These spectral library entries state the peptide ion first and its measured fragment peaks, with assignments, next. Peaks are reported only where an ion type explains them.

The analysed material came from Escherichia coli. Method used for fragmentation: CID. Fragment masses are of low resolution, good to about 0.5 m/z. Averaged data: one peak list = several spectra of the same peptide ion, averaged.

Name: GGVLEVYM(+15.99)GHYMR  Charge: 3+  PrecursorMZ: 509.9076
214.20: 5.5 <b3>, 299.30: 3.1 <a4>
327.30: 3.2 <b4>, 405.90: 2.9 <y6++>
439.00: 9.3 <y10+++>, 456.30: 4.1 <b5>
472.00: 11.1 <y11+++>, 536.80: 33.1 <y8++>
555.40: 3.3 <b6>, 556.30: 1.1 <b6 13C>
592.40: 12.4 <y9-H2O++>, 601.40: 84.6 <y9++>
658.00: 100.0 <y10++>, 663.50: 5.9 <y5>
664.50: 2.2 <y5 13C>, 707.50: 5.1 <y11++>
Certainty: 98%

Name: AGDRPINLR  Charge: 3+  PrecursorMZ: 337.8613
129.10: 2.7 <b2>, 305.90: 2.5 <b6++>
385.00: 6.0 <y6++>, 402.30: 5.5 <y3>
403.30: 1.2 <y3 13C>, 442.40: 48.5 <y7++>
470.90: 100.0 <y8++>
Certainty: 99%

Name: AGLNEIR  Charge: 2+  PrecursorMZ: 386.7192
175.10: 11.9 <y1>, 242.20: 8.7 <b3>
288.30: 36.2 <y2>, 322.80: 46.4 <y5++>
339.30: 3.7 <b4-NH3>, 351.40: 9.9 <y6++>
356.30: 8.8 <b4>, 357.20: 2.5 <b4 13C>
417.30: 25.1 <y3>, 418.30: 4.6 <y3 13C>
467.20: 3.5 <b5-H2O>, 468.20: 12.6 <b5-NH3>
469.20: 3.1 <b5-NH3 13C>, 485.30: 8.6 <b5>
486.20: 2.1 <b5 13C>, 514.30: 3.9 <y4-NH3>
515.20: 1.4 <y4-NH3 13C>, 531.20: 100.0 <y4>
532.20: 22.8 <y4 13C>, 581.30: 4.5 <b6-NH3>
582.30: 1.3 <b6-NH3 13C>, 598.30: 3.6 <b6>
599.30: 1.4 <b6 13C>, 644.40: 16.3 <y5>
645.40: 4.8 <y5 13C>, 701.40: 14.0 <y6>
702.30: 5.0 <y6 13C>
Certainty: 99%

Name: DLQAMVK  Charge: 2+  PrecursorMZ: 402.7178
147.20: 7.0 <y1>, 201.10: 38.0 <a2>
229.00: 25.0 <b2>, 246.10: 5.4 <y2>
339.00: 4.3 <b3-H2O>, 357.10: 6.1 <b3>
393.90: 26.0 <precursor-H2O++>, 428.10: 2.5 <b4>
448.20: 29.2 <y4>, 449.40: 4.4 <y4 13C>
559.30: 10.7 <b5 or y5-NH3>, 576.30: 100.0 <y5>
577.40: 14.0 <y5 13C>, 640.20: 4.1 <b6-H2O>
658.20: 13.3 <b6>, 659.30: 3.6 <b6 13C>
Certainty: 99%

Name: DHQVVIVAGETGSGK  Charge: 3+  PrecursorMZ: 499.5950
348.30: 7.3 <y4>, 353.80: 9.8 <y8++>
396.40: 39.2 <b7++>, 403.40: 12.4 <y9++>
431.90: 66.9 <b8++>, 449.30: 6.3 <y5>
459.90: 13.4 <y10++>, 575.30: 14.8 <b11++>
578.40: 12.9 <y6>, 579.20: 15.4 <b5>
580.30: 2.2 <b5 13C>, 617.30: 10.7 <y7-H2O>
618.30: 2.8 <y7-H2O 13C>, 635.30: 100.0 <y7>
636.40: 19.8 <y7 13C>, 692.30: 34.4 <b6>
706.40: 26.5 <y8>, 707.40: 3.5 <y8 13C>
791.50: 16.0 <b7>, 792.50: 5.5 <b7 13C>
Certainty: 99%